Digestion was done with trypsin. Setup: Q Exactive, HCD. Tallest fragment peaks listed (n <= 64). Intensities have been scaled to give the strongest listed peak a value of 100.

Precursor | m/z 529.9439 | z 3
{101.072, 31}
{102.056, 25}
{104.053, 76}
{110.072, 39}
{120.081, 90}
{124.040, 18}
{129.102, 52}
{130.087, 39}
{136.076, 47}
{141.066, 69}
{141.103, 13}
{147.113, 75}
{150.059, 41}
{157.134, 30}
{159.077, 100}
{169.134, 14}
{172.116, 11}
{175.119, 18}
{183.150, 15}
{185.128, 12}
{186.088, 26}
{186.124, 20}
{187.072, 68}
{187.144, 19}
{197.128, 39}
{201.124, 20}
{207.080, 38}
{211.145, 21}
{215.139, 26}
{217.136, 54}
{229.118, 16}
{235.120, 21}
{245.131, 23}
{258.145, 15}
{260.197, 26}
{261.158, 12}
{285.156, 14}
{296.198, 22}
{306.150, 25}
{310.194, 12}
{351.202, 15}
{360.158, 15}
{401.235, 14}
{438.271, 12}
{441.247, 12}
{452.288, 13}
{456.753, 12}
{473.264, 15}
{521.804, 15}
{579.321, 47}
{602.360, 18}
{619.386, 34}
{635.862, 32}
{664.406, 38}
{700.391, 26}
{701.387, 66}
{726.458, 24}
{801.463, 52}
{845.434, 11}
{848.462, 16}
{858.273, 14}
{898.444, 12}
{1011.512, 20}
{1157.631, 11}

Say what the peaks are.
{"159.077": "a2", "120.081": "F immonium", "104.053": "M immonium", "147.113": "y1", "187.072": "b2", "701.387": "y12^2+", "217.136": "ML-28 internal", "801.463": "y7", "129.102": "y1-18", "579.321": "y10^2+", "110.072": "H immonium", "130.087": "y1-17", "664.406": "y6", "635.862": "y11^2+", "101.072": "Q immonium", "260.197": "y2", "102.056": "E immonium", "245.131": "ML internal", "201.124": "SL internal", "229.118": "LD internal", "521.804": "y9^2+", "258.145": "GSL internal", "360.158": "MLD internal", "401.235": "y7^2+", "261.158": "LF internal", "456.753": "y8-17^2+", "1157.631": "y10"}

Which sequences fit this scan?
GEMLDLQHGSLFLK (very high, 99%)